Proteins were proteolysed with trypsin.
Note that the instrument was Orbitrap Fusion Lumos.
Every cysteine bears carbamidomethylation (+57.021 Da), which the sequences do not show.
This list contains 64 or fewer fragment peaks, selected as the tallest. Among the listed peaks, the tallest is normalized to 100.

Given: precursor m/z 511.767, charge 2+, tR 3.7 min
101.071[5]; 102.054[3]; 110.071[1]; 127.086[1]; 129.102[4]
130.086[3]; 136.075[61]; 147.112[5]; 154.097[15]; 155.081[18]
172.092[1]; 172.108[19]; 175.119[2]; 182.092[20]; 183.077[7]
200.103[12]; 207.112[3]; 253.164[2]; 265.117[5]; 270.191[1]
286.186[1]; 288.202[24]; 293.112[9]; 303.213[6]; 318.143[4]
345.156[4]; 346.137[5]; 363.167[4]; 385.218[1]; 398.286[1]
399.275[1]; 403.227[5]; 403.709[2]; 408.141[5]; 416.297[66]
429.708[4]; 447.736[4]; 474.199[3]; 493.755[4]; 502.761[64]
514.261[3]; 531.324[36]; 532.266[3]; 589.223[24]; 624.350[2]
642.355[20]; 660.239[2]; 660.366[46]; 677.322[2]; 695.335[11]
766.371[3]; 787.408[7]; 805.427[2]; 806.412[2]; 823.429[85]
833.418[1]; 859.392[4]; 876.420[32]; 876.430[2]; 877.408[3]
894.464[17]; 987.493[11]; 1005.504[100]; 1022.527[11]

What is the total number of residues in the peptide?
8 residues.

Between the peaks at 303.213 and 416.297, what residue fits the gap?
Delta = 113.084; match: leucine or isoleucine (L/I) (residue mass 113.084).

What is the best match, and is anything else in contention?
QAYEDLRK
ID confidence: 99%
Also possible: none close

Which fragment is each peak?
  823.429 y6
  416.297 y3
  502.761 precursor-H2O 2+
  136.075 Y immonium
  660.366 y5
  531.324 y4
  876.420 b7
  589.223 b5-H2O
  642.355 y5-H2O
  182.092 b2-H2O
  172.108 a2
  894.464 y7
  200.103 b2
  1022.527 precursor
  293.112 YE internal
  183.077 b2-NH3
  303.213 y2
  265.117 YE-CO internal
  101.071 a1
  408.141 YED internal
  346.137 b3-NH3
  147.112 y1
  129.102 y1-H2O
  447.736 y7 2+
  363.167 b3
  429.708 b7-H2O 2+
  859.392 b7-NH3
  345.156 b3-H2O
  102.054 E immonium
  474.199 b4-H2O
  130.086 y1-NH3
  514.261 EDLR internal
  403.709 y6-NH3 2+
  286.186 y2-NH3
  398.286 y3-H2O
  270.191 LR internal
  399.275 y3-NH3
  385.218 DLR internal

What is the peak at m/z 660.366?
The peak at m/z 660.366 comes from y5, that is, the last 5 residues (EDLRK), charge 1+.

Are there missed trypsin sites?
Count: 1. Location: after R7.

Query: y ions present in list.
y1, y2, y3, y4, y5, y6 and y7.

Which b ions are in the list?
b2, b3 and b7.